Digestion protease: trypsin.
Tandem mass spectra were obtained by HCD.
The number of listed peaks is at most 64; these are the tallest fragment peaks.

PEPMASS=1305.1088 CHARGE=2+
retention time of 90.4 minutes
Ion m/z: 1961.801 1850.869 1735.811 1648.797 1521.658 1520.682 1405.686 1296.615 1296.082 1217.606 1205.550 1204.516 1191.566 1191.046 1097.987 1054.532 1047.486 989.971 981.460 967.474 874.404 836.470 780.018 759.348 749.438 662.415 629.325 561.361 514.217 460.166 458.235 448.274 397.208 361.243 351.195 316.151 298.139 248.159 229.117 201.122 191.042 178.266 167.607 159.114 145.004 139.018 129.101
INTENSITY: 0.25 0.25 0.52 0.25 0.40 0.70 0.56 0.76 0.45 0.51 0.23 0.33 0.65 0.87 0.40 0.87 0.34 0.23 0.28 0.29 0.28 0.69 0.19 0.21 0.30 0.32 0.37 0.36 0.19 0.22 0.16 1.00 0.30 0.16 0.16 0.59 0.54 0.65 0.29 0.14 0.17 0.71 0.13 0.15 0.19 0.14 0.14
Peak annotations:
129.101  y1-H2O
201.122  a2
229.117  b2
248.159  y2
298.139  b3-H2O
316.151  b3
361.243  y3
397.208  b4-H2O
448.274  y4
460.166  internal-TDQD
561.361  y5
662.415  y6
749.438  y7
759.348  b7
836.470  y8
981.460  y18-NH3^2
989.971  y18^2
1047.486  y19^2
1054.532  y10
1097.987  y20^2
1191.046  y22^2
1204.516  b11
1217.606  y11
1296.082  precursor-H2O^2
1296.615  precursor-NH3^2
1405.686  y13
1648.797  y15
1735.811  y16
1850.869  y17
Likeliest peptide: LDSVTDQDSKDSTYSMSSTLSLTK 99%
Chemical formula: C107H177N27O46S
Calculated monoisotopic mass: 2608.2062 Da
Mass error: -1.2 ppm
Bonds covered: 18 of 23
Specificity: one end was not made by the enzyme